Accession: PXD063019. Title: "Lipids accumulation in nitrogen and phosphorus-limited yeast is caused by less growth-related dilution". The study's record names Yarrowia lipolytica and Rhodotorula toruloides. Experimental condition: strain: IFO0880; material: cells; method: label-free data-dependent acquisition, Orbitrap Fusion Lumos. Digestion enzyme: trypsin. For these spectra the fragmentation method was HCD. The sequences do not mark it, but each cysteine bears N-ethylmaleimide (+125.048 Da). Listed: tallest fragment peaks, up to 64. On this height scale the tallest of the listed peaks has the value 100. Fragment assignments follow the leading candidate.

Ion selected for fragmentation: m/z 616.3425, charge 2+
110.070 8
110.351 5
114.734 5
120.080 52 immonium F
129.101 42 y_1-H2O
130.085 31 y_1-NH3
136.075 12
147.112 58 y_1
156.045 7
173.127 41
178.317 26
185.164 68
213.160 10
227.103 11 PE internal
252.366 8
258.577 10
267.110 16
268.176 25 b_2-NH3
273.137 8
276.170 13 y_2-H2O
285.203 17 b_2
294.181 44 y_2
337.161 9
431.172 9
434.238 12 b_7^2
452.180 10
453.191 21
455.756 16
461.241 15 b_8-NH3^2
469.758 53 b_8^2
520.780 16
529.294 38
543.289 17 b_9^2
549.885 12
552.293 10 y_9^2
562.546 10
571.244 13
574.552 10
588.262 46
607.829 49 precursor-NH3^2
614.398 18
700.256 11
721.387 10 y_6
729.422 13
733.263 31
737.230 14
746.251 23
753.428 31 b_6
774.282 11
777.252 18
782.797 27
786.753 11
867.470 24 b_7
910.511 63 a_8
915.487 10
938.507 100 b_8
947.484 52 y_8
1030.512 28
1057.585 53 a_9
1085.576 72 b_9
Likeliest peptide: KRPELENAFK [99%]
Mods: none
Formula: C55H90N16O16
Theoretical neutral mass: 1230.6721 Da
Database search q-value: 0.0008